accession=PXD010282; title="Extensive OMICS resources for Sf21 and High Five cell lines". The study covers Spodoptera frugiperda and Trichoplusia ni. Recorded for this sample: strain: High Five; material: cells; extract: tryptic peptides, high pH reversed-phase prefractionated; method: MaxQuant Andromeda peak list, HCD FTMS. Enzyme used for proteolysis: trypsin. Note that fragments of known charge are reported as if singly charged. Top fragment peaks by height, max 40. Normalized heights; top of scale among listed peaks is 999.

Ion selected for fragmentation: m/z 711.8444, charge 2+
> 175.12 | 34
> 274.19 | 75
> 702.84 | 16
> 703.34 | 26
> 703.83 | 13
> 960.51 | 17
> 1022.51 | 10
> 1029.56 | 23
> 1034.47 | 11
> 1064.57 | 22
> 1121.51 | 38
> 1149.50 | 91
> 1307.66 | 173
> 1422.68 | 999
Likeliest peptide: DFLERC(cam)QAEVR
Confidence: tentative, 50%
Lower-ranked matches: DNESPVVVTGEVR with a sodium ion in place of a proton (+21.982 Da) (unlocalised) (doubtful, 10%); anything else (tentative, 40%)
More than one peptide fits the precursor and some of the fragments.
Neutral mass: 1421.674 Da
Assignments (best match):
> 175.12 | 34 y1
> 274.19 | 75 y2
> 702.84 | 16 parent-18^2
> 703.34 | 26 parent-17^2
> 703.83 | 13 ?
> 960.51 | 17 ?
> 1022.51 | 10 ?
> 1029.56 | 23 ?
> 1034.47 | 11 ?
> 1064.57 | 22 ?
> 1121.51 | 38 a9
> 1149.50 | 91 b9
> 1307.66 | 173 y10
> 1422.68 | 999 parent